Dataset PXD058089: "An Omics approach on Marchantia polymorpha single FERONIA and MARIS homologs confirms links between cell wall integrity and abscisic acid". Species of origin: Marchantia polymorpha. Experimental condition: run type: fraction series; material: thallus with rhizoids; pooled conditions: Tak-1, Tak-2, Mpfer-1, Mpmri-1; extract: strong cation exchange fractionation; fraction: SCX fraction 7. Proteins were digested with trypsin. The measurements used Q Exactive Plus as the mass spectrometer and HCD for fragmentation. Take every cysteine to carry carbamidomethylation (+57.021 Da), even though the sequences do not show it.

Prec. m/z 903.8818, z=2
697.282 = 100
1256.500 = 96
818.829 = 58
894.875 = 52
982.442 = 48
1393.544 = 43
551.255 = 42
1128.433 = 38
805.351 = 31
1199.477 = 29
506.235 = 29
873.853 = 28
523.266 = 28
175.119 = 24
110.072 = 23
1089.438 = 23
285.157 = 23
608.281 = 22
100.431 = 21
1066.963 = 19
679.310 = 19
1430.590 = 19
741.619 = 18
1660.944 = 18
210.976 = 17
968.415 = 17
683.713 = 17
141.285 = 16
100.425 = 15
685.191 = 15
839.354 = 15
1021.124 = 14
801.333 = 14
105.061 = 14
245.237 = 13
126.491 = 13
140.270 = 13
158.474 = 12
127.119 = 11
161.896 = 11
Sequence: AVNEHGACYSPDEMAR (prob. 99%)
Calculated mass: 1805.7461 Da
Share of listed intensity explained: 65%
Backbone bonds with an ion: 12 of 15
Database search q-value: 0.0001
Observed mass: 1805.749 Da
Peak identities:
110.072 Imm-H
175.119 y1
285.157 b3
506.235 y4
551.255 b5
608.281 b6
679.310 b7
697.282 y12^2
805.351 y7
818.829 y14^2
839.354 b8
894.875 prec-H2O^2
968.415 y8
1089.438 b10
1128.433 y9
1199.477 y10
1256.500 y11
1393.544 y12
1430.590 b13